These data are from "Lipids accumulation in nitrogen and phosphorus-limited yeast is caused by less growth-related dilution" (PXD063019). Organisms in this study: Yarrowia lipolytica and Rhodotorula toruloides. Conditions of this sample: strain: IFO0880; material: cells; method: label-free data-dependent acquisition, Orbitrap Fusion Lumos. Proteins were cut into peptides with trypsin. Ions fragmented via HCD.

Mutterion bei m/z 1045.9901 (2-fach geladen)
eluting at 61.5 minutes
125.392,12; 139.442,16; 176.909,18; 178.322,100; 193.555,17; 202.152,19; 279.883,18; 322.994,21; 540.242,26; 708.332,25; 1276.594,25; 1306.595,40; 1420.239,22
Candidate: ASASPASAAAPQAGSSAPAPFNY - toss-up
Observed mass: 2089.966 Da
Peak identities:
125.392,12 "unknown"; 139.442,16 "unknown"; 176.909,18 "unknown"; 178.322,100 "unknown"; 193.555,17 "unknown"; 202.152,19 "unknown"; 279.883,18 "unknown"; 322.994,21 "unknown"; 540.242,26 "y4"; 708.332,25 "y6"; 1276.594,25 "unknown"; 1306.595,40 "y13"; 1420.239,22 "unknown"